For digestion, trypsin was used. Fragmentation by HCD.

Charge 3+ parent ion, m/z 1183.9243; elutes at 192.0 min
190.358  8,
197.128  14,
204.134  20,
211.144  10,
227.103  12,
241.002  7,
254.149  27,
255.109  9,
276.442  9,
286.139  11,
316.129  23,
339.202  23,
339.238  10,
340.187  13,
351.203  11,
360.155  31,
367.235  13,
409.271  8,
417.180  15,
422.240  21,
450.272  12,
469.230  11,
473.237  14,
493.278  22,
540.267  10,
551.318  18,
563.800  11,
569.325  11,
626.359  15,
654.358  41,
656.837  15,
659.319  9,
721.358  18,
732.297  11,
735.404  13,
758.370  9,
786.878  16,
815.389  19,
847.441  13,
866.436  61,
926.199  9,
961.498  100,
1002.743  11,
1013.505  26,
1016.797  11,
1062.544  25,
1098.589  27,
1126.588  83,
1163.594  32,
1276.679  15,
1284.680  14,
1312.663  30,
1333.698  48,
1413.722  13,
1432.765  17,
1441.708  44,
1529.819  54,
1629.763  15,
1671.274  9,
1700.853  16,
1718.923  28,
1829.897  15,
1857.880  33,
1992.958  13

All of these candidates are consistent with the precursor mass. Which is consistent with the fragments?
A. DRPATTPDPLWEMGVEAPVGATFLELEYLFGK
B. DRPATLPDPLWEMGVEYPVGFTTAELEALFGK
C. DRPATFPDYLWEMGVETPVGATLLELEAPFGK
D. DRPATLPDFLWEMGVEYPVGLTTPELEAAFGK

D
Tally of matched b and y ions: 2 for A, 4 for B, 2 for C and 25 for D.

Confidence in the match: almost certain
Labelled peaks: 197.128 [internal PV], 204.134 [y2+], 211.144 [internal LP], 227.103 [internal PE], 254.149 [internal PVG], 255.109 [b2-NH3+], 286.139 [internal GVE], 316.129 [internal WE], 340.187 [internal PEL], 351.203 [y3+], 360.155 [internal PDF], 367.235 [internal PVGL], 417.180 [internal EMGV], 422.240 [y4+], 469.230 [internal PELE], 473.237 [internal LPDF], 493.278 [y5+], 540.267 [internal PELEA], 563.800 [b10++], 569.325 [internal PVGLTT], 626.359 [a6+], 654.358 [b6+], 656.837 [b11++], 659.319 [internal PDFLW], 721.358 [b12++], 735.404 [y7+], 786.878 [b13++], 815.389 [b14++], 866.436 [b8+], 961.498 [y9+], 1013.505 [b9+], 1062.544 [y10+], 1098.589 [a10+], 1126.588 [b10+], 1163.594 [y11+], 1276.679 [y12+], 1284.680 [a11+], 1312.663 [b11+], 1333.698 [y13+], 1413.722 [a12+], 1432.765 [y14+], 1441.708 [b12+], 1529.819 [y15+], 1629.763 [b14+], 1829.897 [a16+], 1857.880 [b16+]